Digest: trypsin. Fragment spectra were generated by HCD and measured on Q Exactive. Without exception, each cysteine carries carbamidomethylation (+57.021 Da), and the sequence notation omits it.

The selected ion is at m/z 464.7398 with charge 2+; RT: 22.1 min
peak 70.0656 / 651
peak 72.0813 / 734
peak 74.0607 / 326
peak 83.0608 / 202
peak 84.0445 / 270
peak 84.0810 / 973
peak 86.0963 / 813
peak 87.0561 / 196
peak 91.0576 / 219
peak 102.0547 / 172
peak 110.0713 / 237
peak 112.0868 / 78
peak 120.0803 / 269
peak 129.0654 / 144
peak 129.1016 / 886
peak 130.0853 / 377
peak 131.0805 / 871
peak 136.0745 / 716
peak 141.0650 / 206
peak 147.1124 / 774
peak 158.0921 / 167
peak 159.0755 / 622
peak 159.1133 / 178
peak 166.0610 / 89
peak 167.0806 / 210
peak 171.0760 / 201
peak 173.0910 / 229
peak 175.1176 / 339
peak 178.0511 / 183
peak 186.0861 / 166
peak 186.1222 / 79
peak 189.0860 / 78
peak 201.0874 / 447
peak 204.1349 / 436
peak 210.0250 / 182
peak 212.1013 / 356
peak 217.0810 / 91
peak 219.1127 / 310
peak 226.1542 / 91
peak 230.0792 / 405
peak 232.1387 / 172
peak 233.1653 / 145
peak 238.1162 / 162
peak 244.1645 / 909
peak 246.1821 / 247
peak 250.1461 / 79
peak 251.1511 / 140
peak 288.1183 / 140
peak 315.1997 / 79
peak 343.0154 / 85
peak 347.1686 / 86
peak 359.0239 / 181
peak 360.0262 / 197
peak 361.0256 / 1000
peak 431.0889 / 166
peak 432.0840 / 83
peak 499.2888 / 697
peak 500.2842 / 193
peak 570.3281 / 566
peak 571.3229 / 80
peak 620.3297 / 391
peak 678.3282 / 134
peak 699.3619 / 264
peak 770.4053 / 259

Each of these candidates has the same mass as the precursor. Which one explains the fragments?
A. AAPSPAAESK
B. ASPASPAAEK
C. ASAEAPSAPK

C
Matched b and y ions: 1 for A, 3 for B and 9 for C.

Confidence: 99%
Ions assigned: immonium P = 70.0656 | immonium E-18 = 84.0445 | immonium K-17 = 84.0810 | immonium E = 102.0547 | y1-18 = 129.1016 | y1-17 = 130.0853 | a2 = 131.0805 | b2-18 = 141.0650 | y1 = 147.1124 | b2 = 159.0755 | b3-18 = 212.1013 | y2-18 = 226.1542 | y2 = 244.1645 | y5^2+ = 250.1461 | internal SAE = 288.1183 | y3 = 315.1997 | y5 = 499.2888 | y6 = 570.3281 | y7 = 699.3619 | y8 = 770.4053